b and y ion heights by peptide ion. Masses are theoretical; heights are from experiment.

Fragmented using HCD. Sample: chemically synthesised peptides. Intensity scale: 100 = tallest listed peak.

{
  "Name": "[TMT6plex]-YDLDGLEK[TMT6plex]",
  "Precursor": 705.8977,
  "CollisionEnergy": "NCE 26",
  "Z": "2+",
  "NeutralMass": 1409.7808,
  "peaks": [[376.276, 20, "y1+"], [393.234, 10, "b1+"], [508.260, 40, "b2+"], [621.345, 10, "b3+"], [675.424, 100, "y4+"], [736.371, 90, "b4+"], [903.535, 30, "y6+"], [1035.520, 10, "b7+"]]
}

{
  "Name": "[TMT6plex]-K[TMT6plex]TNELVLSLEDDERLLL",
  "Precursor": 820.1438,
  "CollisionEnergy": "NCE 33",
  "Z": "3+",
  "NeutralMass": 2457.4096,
  "peaks": [[401.763, 5, "b3++"], [466.284, 36, "b4++"], [514.371, 5, "y4+"], [522.826, 64, "b5++"], [572.361, 100, "b6++"], [628.903, 59, "b7++"], [643.414, 36, "y5+"], [672.419, 36, "b8++"], [728.961, 5, "b9++"], [758.441, 14, "y6+"], [793.482, 9, "b10++"], [850.995, 9, "b11++"], [873.468, 9, "y7+"], [908.509, 27, "b12++"], [1002.510, 18, "y8+"], [1115.594, 14, "y9+"], [1143.714, 5, "b6+"], [1202.626, 32, "y10+"], [1315.710, 23, "y11+"], [1414.779, 5, "y12+"]]
}

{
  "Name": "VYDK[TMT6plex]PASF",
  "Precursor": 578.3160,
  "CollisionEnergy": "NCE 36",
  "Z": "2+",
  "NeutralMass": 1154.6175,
  "peaks": [[166.086, 46, "y1+"], [253.118, 54, "y2+"], [263.139, 16, "b2+"], [324.155, 8, "y3+"], [368.216, 3, "b4++"], [378.166, 7, "b3+"], [416.742, 4, "b5++"], [421.208, 46, "y4+"], [735.424, 100, "b4+"], [778.466, 69, "y5+"], [832.477, 7, "b5+"], [893.493, 70, "y6+"], [903.514, 10, "b6+"], [1056.556, 21, "y7+"]]
}

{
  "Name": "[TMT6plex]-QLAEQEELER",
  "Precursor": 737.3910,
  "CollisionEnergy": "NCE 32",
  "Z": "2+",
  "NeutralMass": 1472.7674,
  "peaks": [[175.119, 100, "y1+"], [304.162, 7, "y2+"], [358.229, 100, "b1+"], [417.246, 45, "y3+"], [471.313, 53, "b2+"], [542.350, 48, "b3+"], [546.288, 39, "y4+"], [671.393, 59, "b4+"], [675.331, 9, "y5+"], [799.451, 38, "b5+"], [803.389, 38, "y6+"], [928.494, 56, "b6+"], [932.432, 26, "y7+"], [1003.469, 67, "y8+"], [1057.536, 78, "b7+"], [1116.553, 86, "y9+"], [1170.620, 26, "b8+"], [1299.663, 46, "b9+"]]
}

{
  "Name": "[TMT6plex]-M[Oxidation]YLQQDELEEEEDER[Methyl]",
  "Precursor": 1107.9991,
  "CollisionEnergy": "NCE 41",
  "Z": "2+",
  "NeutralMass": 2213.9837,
  "peaks": [[189.135, 40, "y1+"], [318.177, 100, "y2+"], [377.206, 10, "b1+"], [433.204, 9, "y3+"], [540.269, 4, "b2+"], [562.247, 8, "y4+"], [653.353, 2, "b3+"], [691.289, 7, "y5+"], [781.412, 3, "b4+"], [820.332, 6, "y6+"], [949.375, 3, "y7+"], [1062.459, 5, "y8+"], [1191.501, 10, "y9+"], [1306.528, 4, "y10+"], [1434.587, 2, "y11+"], [1562.645, 1, "y12+"], [1675.729, 1, "y13+"]]
}

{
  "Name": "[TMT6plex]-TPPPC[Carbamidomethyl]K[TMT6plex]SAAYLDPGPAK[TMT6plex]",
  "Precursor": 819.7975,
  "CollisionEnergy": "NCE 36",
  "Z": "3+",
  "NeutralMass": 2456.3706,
  "peaks": [[272.686, 3, "y3++"], [301.197, 1, "y4++"], [331.218, 39, "b1+"], [349.724, 4, "y5++"], [376.276, 14, "y1+"], [447.313, 2, "y2+"], [544.366, 13, "y3+"], [570.336, 2, "b6++"], [601.387, 9, "y4+"], [613.852, 2, "b7++"], [649.371, 4, "b8++"], [684.889, 7, "b9++"], [698.440, 100, "y5+"], [766.421, 9, "b10++"], [813.467, 8, "y6+"], [822.963, 4, "b11++"], [880.476, 23, "b12++"], [926.551, 3, "y7+"], [967.034, 5, "y14++"], [1015.561, 9, "y15++"], [1064.087, 17, "y16++"], [1089.614, 3, "y8+"], [1160.651, 2, "y9+"], [1231.688, 1, "y10+"], [1318.720, 1, "y11+"], [1531.834, 1, "b10+"], [1759.945, 1, "b12+"]]
}

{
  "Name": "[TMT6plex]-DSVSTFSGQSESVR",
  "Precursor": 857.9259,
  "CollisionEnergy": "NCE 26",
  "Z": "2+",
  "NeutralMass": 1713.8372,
  "peaks": [[175.119, 36, "y1+"], [274.187, 3, "y2+"], [345.197, 47, "b1+"], [361.219, 22, "y3+"], [432.229, 16, "b2+"], [490.262, 4, "y4+"], [531.298, 32, "b3+"], [577.294, 3, "y5+"], [618.330, 12, "b4+"], [719.377, 15, "b5+"], [762.374, 13, "y7+"], [849.406, 100, "y8+"], [866.446, 16, "b6+"], [953.478, 13, "b7+"], [996.474, 14, "y9+"], [1010.499, 5, "b8+"], [1097.522, 12, "y10+"], [1138.558, 11, "b9+"], [1184.554, 44, "y11+"], [1225.590, 4, "b10+"], [1283.623, 9, "y12+"], [1354.632, 16, "b11+"], [1370.655, 37, "y13+"], [1441.664, 9, "b12+"]]
}

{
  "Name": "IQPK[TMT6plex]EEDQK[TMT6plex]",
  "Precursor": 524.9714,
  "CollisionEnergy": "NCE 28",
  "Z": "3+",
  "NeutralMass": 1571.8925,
  "peaks": [[242.150, 16, "b2+"], [376.276, 2, "y1+"], [477.777, 1, "b6++"], [504.334, 4, "y2+"], [617.856, 1, "y6++"], [619.361, 3, "y3+"], [666.382, 100, "y7++"], [730.411, 1, "y8++"], [748.404, 2, "y4+"]]
}

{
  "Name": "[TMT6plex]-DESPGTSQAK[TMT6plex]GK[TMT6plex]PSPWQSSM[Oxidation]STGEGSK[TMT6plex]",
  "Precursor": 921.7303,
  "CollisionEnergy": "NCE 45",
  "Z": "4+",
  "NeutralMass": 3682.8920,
  "peaks": [[345.197, 90, "b1+"], [376.276, 59, "y1+"], [463.308, 31, "y2+"], [474.240, 83, "b2+"], [520.329, 100, "y3+"], [561.272, 78, "b3+"], [625.358, 14, "b12+++"], [649.372, 22, "y4+"], [686.719, 14, "b14+++"], [706.393, 77, "y5+"], [715.346, 21, "b5+"], [730.393, 11, "b10++"], [758.904, 10, "b11++"], [807.441, 54, "y6+"], [816.394, 19, "b6+"], [823.783, 7, "b17+++"], [852.794, 7, "b18+++"], [894.473, 36, "y7+"], [903.426, 22, "b7+"], [937.533, 15, "b12++"], [1031.484, 19, "b8+"], [1074.538, 5, "b25+++"], [1102.521, 15, "b9+"]]
}

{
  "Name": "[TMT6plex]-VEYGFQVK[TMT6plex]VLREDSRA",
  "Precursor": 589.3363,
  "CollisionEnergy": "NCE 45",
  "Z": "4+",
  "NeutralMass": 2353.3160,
  "peaks": [[245.124, 3, "y6+++"], [246.156, 3, "y2+"], [329.239, 28, "b1+"], [333.188, 100, "y3+"], [367.183, 1, "y6++"], [448.215, 7, "y4+"], [458.281, 54, "b2+"], [577.258, 6, "y5+"], [621.345, 17, "b3+"], [633.021, 2, "y14+++"], [636.377, 2, "b12+++"], [674.719, 9, "b13+++"], [676.035, 2, "y15+++"], [678.366, 55, "b4+"], [701.422, 3, "y10++"], [703.730, 1, "b14+++"], [705.413, 7, "b8++"], [754.948, 2, "b9++"], [811.490, 2, "b10++"], [825.434, 16, "b5+"], [867.497, 2, "y13++"], [949.028, 3, "y14++"], [953.493, 9, "b6+"], [1013.550, 3, "y15++"], [1052.561, 3, "b7+"]]
}

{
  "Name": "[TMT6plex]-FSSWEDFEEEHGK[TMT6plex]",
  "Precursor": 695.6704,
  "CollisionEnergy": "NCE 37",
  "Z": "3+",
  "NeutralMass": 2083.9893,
  "peaks": [[285.682, 43, "y3++"], [350.203, 4, "y4++"], [376.276, 16, "y1+"], [377.239, 9, "b1+"], [414.724, 4, "y5++"], [433.297, 100, "y2+"], [464.271, 9, "b2+"], [479.246, 3, "y6++"], [551.303, 24, "b3+"], [552.780, 6, "y7++"], [570.356, 38, "y3+"], [610.293, 2, "y8++"], [674.815, 1, "y9++"], [699.399, 13, "y4+"], [737.382, 23, "b4+"], [828.441, 11, "y5+"], [854.886, 2, "y12++"], [855.368, 2, "b12++"], [866.425, 18, "b5+"], [957.484, 7, "y6+"], [981.452, 71, "b6+"], [1104.552, 3, "y7+"], [1128.520, 11, "b7+"], [1219.579, 3, "y8+"], [1257.562, 10, "b8+"], [1348.622, 2, "y9+"], [1386.605, 8, "b9+"], [1515.648, 5, "b10+"]]
}

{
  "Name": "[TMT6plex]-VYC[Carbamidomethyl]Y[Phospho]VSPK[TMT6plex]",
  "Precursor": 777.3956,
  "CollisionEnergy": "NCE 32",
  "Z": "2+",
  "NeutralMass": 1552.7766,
  "peaks": [[329.239, 100, "b1+"], [376.276, 26, "y1+"], [473.328, 99, "y2+"], [492.302, 35, "b2+"], [531.748, 3, "y6++"], [560.361, 44, "y3+"], [613.280, 3, "y7++"], [652.333, 16, "b3+"], [659.429, 15, "y4+"], [895.362, 13, "b4+"], [902.459, 10, "y5+"], [994.431, 15, "b5+"], [1062.489, 13, "y6+"], [1081.463, 20, "b6+"], [1178.516, 2, "b7+"], [1225.553, 36, "y7+"]]
}

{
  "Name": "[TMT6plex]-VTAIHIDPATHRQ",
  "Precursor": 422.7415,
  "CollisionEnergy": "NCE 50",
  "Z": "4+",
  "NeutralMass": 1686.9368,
  "peaks": [[147.076, 4, "y1+"], [220.622, 4, "y3++"], [271.146, 2, "y4++"], [303.178, 14, "y2+"], [329.239, 53, "b1+"], [355.191, 2, "y6++"], [376.237, 6, "b5++"], [430.286, 77, "b2+"], [440.236, 16, "y3+"], [490.292, 4, "b7++"], [501.323, 100, "b3+"], [541.284, 14, "y4+"], [594.318, 2, "y10++"], [612.321, 8, "y5+"], [614.407, 51, "b4+"], [709.374, 10, "y6+"], [751.466, 2, "b5+"]]
}

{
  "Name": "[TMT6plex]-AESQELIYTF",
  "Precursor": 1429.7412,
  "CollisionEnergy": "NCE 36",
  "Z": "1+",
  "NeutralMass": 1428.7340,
  "peaks": [[301.207, 10, "b1+"], [430.250, 20, "b2+"], [517.282, 14, "b3+"], [645.341, 29, "b4+"], [774.383, 100, "b5+"], [887.467, 47, "b6+"], [1000.551, 12, "b7+"], [1163.615, 2, "b8+"]]
}